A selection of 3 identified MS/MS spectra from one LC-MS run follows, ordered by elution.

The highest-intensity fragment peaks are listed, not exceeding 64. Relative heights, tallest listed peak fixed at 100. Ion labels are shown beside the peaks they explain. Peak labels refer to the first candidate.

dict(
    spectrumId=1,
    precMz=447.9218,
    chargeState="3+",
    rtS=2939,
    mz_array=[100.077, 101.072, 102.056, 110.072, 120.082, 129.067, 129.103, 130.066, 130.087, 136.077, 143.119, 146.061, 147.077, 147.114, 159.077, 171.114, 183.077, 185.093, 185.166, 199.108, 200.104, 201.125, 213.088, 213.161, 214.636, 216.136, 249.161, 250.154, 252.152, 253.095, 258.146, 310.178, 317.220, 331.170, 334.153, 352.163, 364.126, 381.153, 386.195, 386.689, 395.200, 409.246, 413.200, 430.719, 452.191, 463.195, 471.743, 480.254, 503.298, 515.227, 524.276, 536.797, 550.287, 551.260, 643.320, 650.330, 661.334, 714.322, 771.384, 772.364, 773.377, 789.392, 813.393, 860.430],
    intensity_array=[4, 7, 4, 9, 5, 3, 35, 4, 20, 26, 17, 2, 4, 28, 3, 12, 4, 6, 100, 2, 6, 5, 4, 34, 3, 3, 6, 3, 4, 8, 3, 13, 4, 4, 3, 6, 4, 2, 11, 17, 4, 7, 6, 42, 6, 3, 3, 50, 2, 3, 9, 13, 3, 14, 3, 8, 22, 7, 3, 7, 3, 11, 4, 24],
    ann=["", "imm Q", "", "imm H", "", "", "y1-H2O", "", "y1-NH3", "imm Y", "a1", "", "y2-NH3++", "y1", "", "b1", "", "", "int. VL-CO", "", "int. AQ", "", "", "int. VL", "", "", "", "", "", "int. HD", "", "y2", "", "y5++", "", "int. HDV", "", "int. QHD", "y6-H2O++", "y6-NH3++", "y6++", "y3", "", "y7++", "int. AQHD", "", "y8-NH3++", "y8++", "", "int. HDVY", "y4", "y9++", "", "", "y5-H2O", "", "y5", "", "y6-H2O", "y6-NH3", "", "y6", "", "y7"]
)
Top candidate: [+42.0106]-KVLVAQHDVYK
Confidence in the match: very likely, 85%
Monoisotopic mass: 1340.7452 Da
Cleavages seen: 10 of 10

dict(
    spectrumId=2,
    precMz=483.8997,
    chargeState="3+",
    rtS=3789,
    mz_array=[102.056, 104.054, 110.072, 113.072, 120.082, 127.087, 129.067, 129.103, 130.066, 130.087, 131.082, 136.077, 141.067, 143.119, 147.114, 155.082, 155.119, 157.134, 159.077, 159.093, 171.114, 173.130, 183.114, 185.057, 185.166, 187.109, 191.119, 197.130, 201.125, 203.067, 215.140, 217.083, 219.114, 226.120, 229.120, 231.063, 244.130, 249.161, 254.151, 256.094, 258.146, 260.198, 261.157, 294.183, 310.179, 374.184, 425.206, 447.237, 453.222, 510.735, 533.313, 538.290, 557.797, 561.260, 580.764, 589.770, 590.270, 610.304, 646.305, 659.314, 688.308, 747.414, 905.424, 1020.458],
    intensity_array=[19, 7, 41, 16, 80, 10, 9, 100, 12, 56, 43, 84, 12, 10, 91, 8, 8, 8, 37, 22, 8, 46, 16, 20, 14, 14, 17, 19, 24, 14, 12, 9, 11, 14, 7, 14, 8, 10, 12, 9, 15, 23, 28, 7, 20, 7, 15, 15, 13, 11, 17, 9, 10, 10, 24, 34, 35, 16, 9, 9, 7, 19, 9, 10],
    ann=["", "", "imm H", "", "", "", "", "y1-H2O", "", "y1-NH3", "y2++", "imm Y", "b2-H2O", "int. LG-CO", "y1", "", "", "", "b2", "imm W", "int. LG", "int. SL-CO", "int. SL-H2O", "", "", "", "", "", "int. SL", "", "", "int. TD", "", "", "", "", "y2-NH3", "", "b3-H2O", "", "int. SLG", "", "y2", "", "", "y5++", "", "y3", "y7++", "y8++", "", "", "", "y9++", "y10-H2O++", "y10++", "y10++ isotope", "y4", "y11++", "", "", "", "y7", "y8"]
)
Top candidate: ASLGTDGTHYWNK
Confidence in the match: near certain, 99%
Monoisotopic mass: 1448.6684 Da
Cleavages seen: 10 of 12

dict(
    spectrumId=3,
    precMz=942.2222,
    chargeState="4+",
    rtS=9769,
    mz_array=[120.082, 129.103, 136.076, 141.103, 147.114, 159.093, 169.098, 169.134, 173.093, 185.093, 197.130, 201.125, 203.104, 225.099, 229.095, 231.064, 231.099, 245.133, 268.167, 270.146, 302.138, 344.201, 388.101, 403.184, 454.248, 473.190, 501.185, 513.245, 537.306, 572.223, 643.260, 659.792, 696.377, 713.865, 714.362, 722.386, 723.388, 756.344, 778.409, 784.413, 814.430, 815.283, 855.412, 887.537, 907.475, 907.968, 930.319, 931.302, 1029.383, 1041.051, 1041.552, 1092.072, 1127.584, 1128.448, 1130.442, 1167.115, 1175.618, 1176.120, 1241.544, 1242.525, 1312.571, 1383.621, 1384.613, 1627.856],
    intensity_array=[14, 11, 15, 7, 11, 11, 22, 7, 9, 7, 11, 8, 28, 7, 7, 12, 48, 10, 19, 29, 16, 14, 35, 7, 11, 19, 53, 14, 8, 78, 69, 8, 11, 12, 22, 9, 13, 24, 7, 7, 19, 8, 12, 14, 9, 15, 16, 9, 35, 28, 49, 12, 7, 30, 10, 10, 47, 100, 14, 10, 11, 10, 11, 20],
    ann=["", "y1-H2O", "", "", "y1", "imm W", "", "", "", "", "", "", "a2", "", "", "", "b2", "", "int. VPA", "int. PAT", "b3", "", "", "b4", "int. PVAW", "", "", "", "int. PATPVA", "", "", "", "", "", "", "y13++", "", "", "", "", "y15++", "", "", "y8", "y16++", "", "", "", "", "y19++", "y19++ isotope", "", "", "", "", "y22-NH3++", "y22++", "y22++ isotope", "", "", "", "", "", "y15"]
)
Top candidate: TEATSDWLNANNVPATPVAWPSQEGQNPSLSSIRK
Confidence in the match: very likely, 90%
Monoisotopic mass: 3764.8394 Da
Cleavages seen: 10 of 34

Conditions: The sample analysed here came from Homo sapiens. The sample: method: Q Exactive, LC-MS/MS. Fragmentation by HCD.